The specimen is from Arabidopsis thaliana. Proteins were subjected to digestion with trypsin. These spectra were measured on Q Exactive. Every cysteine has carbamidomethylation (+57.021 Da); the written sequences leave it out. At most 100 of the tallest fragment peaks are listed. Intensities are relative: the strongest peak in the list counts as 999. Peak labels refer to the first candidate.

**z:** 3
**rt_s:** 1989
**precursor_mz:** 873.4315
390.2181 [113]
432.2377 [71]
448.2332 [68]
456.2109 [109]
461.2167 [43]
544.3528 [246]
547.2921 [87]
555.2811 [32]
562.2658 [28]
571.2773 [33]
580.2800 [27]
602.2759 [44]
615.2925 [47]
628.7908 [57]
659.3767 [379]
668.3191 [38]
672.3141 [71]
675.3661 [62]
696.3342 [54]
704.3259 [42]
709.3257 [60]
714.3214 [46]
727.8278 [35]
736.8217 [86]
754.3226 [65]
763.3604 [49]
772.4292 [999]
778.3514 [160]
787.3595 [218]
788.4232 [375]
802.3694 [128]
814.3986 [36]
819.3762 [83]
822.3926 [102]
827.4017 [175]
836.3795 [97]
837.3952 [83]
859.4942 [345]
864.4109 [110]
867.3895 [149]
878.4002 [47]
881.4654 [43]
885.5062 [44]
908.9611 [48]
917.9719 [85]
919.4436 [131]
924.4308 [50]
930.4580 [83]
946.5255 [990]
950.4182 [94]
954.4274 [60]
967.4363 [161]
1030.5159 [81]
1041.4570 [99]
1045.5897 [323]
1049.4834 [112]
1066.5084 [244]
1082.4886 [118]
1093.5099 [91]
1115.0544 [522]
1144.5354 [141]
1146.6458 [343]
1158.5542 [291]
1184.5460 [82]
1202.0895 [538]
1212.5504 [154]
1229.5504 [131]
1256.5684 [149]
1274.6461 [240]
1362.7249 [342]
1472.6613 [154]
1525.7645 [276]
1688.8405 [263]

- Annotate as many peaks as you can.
  y5 = 544.3528; y6 +N[Deamidated] = 659.3767; y8 +SL = 859.4942; y9 +S = 946.5255; y10 +V = 1045.5897; y11 +T = 1146.6458; y13 +SE = 1362.7249; y14 +Y = 1525.7645; y15 +Y = 1688.8405; y16^2 +K = 908.9611; y19^2 +DAE = 1066.5084; y20^2 +P = 1115.0544; y21^2 +S = 1158.5542; y22^2 +S = 1202.0895; b6 = 602.2759; b8 +AE = 802.3694; b9 +K = 930.4580; b10 +Y = 1093.5099; b11 +Y = 1256.5684; b11^2 = 628.7908; b12^2 +S = 672.3141; b13 +E = 1472.6613; b13^2 = 736.8217; b14^2 +T = 787.3595; b21^2 = 1144.5354; b13-H2O^2 = 727.8278; b14-H2O^2 = 778.3514; internal-PDAEKY = 704.3259

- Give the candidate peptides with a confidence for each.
  SKSSPDAEKYYSETVSSLN[Deamidated]NVLAK
Confidence in the match: fairly confident
Also possible: SKSSPDAEKYYSETVSSLNN[Deamidated]VLAK (doubtful)